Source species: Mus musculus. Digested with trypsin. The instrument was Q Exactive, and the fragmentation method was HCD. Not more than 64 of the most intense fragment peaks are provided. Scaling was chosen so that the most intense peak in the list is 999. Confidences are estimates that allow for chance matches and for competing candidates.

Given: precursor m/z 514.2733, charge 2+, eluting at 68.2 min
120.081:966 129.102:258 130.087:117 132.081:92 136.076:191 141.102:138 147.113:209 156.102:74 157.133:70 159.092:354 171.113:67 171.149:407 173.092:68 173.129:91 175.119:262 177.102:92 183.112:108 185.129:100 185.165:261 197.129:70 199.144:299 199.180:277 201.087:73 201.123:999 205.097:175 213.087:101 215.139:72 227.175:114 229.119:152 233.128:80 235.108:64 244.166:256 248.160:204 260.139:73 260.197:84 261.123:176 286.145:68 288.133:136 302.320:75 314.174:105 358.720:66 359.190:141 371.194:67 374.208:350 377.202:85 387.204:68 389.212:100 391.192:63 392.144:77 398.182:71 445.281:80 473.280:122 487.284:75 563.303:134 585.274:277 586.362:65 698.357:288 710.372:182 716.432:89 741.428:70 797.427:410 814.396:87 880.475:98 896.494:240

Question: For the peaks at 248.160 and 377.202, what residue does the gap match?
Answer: A difference of 129.042 is observed; it matches glutamate (E), residue mass 129.043.

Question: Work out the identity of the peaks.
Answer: 147.113 y1; 248.160 y2; 377.202 y3; 563.303 y5; 710.372 y6; 880.475 y8; 205.097 b2; 129.102 y1-H2O; 130.087 y1-NH3; 359.190 y3-H2O; 177.102 a2; 120.081 immonium F

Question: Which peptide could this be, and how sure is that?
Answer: FGLFSVETK - 0.90
Probable second peptide in the scan: DLGATWVVLGHSER, 3+, precursor 513.93. Ions: 175.119 y1; 229.119 b2; 391.192 y3; 585.274 y5; 698.357 y6; 797.427 y7; 896.494 y8